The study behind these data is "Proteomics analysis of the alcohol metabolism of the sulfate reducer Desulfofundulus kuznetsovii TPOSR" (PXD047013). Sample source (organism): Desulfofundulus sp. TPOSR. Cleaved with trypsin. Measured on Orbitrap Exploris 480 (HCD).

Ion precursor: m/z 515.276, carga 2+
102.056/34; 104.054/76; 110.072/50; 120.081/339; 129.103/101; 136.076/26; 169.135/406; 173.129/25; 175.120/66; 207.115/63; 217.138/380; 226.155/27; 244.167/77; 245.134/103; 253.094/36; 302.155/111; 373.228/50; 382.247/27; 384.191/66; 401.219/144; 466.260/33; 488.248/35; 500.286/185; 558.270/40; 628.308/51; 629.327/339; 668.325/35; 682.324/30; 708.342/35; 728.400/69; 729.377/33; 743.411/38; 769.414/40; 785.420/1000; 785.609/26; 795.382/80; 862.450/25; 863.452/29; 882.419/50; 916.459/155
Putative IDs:
  LMGVEVPER - high
Calculated mass: 1028.5325 Da
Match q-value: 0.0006
Source protein: NADH-quinone oxidoreductase subunit D (nuoD, A0A1M6KVT4)
Protein positions: 84-92
Matched peaks: imm. E at 102.056 | imm. M at 104.054 | y1 at 175.120 | a2 at 217.138 | b2 at 245.134 | b3 at 302.155 | a4 at 373.228 | y3-NH3 at 384.191 | b4 at 401.219 | y4 at 500.286 | b6 at 629.327 | y6 at 728.400 | y7 at 785.420 | y8 at 916.459